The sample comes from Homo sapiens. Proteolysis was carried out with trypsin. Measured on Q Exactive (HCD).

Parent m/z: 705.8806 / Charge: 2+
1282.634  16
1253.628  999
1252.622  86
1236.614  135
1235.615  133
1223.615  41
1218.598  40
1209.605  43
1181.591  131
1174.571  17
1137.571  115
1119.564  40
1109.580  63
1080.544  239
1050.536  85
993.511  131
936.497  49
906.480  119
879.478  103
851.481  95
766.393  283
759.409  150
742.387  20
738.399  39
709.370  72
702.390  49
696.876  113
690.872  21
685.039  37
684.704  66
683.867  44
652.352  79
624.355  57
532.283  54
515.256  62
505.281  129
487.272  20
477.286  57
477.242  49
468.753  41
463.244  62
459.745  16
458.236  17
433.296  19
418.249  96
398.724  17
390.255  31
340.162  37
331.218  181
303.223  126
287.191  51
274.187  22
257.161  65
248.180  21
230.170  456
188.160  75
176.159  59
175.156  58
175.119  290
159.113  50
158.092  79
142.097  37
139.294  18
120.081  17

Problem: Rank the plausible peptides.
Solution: (+229.16)-TSSFGGLGGGSVR - 0.99

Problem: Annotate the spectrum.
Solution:
* 120.081 = imm(F)
* 158.092 = y1-NH3
* 175.119 = y1
* 230.170 = whole tag
* 257.161 = y2-NH3
* 274.187 = y2
* 303.223 = a1
* 331.218 = b1
* 390.255 = a2
* 418.249 = b2
* 458.236 = y5-NH3
* 477.286 = a3
* 487.272 = b3-H2O
* 505.281 = b3
* 515.256 = y6-NH3
* 532.283 = y6
* 624.355 = a4
* 652.352 = b4
* 696.876 = precursor-H2O^2+
* 702.390 = y8
* 709.370 = b5
* 738.399 = a6
* 742.387 = y9-NH3
* 759.409 = y9
* 766.393 = b6
* 851.481 = a7
* 879.478 = b7
* 906.480 = y10
* 936.497 = b8
* 993.511 = b9
* 1050.536 = b10
* 1080.544 = y12
* 1109.580 = a11
* 1119.564 = b11-H2O
* 1137.571 = b11

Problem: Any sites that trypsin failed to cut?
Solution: No missed sites.